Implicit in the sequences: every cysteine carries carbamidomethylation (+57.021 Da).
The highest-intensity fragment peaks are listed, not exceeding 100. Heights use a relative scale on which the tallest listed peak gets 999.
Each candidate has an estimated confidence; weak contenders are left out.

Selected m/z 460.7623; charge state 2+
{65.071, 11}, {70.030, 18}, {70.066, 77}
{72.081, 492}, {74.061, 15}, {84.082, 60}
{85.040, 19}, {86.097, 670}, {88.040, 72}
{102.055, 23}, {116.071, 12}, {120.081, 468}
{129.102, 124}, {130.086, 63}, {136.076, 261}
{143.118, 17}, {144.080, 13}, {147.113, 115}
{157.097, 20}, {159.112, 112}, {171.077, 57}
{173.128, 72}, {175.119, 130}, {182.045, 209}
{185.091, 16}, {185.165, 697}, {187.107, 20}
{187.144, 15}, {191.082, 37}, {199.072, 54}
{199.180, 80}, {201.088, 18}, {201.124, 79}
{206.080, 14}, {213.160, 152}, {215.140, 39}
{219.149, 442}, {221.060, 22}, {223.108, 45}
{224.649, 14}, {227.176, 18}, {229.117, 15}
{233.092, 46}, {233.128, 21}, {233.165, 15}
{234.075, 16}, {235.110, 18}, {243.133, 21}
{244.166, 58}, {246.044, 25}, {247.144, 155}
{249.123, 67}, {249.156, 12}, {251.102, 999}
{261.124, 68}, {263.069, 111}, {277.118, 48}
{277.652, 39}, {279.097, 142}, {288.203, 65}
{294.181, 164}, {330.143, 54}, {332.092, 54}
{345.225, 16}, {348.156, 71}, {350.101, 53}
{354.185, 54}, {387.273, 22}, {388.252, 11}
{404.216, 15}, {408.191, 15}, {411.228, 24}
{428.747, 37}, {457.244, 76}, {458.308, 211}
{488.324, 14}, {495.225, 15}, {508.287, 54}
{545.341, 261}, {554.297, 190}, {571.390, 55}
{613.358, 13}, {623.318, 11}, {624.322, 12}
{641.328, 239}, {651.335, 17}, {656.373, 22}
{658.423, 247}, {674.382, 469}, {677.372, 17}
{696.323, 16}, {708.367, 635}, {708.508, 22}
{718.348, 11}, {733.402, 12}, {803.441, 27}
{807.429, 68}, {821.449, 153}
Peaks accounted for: y1 at 175.119; y2 at 288.203; y5 at 545.341; y6 at 674.382; y7 at 821.449; y7(2+) at 411.228; b2 at 247.144; y6-H2O at 656.373; y7-H2O at 803.441; a2 at 219.149; imm(V) at 72.081; imm(L/I) at 86.097; imm(E) at 102.055; imm(F) at 120.081
Candidate sequences:
1. VFEGSLIR (prob. 0.85)
PTMs: none | Molecular formula: C42H69N11O12 | Precursor error: -2.9 ppm | Matched intensity: 33% | Bond coverage: 5 of 7 | Stretches of unproven order: G4-L6

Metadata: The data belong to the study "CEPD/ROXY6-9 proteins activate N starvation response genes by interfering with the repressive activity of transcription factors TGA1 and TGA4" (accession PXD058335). The sample was sourced from Arabidopsis thaliana. Protease for the digest: trypsin. Which instrument? Q Exactive HF. Fragment m/z values are singly charged equivalents where a charge could be assigned, and as recorded otherwise.